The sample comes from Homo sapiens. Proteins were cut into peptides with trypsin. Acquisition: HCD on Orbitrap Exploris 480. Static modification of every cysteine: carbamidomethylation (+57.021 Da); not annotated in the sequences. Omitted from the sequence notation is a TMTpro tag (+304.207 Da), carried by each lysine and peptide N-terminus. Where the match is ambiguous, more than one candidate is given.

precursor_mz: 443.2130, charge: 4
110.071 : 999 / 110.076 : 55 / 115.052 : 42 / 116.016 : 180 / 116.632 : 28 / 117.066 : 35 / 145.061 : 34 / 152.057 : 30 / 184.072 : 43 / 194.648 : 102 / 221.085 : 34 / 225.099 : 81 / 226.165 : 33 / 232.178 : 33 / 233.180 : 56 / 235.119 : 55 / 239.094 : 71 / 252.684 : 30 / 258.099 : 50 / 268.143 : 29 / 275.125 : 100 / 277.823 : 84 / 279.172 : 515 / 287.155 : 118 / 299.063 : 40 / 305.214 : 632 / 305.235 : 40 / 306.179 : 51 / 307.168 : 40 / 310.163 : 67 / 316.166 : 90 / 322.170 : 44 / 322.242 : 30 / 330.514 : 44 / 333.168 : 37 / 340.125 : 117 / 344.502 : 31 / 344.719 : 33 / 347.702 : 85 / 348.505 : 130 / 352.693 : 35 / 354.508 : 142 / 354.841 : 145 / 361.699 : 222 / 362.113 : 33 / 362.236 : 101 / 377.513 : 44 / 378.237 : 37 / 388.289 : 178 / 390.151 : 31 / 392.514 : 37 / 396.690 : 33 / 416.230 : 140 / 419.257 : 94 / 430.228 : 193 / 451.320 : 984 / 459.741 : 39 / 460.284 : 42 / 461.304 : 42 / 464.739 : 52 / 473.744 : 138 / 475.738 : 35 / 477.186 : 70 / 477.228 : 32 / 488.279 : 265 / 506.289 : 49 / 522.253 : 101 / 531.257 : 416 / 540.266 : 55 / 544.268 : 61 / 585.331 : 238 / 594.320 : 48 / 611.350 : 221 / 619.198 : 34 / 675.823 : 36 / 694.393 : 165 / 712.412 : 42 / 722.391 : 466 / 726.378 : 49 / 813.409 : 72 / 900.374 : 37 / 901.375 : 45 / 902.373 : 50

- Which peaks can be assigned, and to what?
  451.320: y1; 226.165: y1++; 611.350: y2; 306.179: y2++; 726.378: y3; 813.409: y4; 475.738: y5++; 544.268: y6++; 362.236: b1; 419.257: b2; 594.320: y2-NH3; 488.279: b3-H3PO4; 585.331: b4-H3PO4; 722.391: b5-H3PO4; 361.699: b5-H3PO4++; 430.228: b6-H3PO4++; 473.744: b7-H3PO4++; 531.257: b8-H3PO4++; 225.099: HS internal; 235.119: PH internal; 275.125: HH internal; 340.125: HSD internal; 477.186: HHSD internal; 110.071: immonium H; 305.214: intact tag

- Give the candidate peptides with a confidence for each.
  1. GGS[+79.9663]PHHSDCK 99%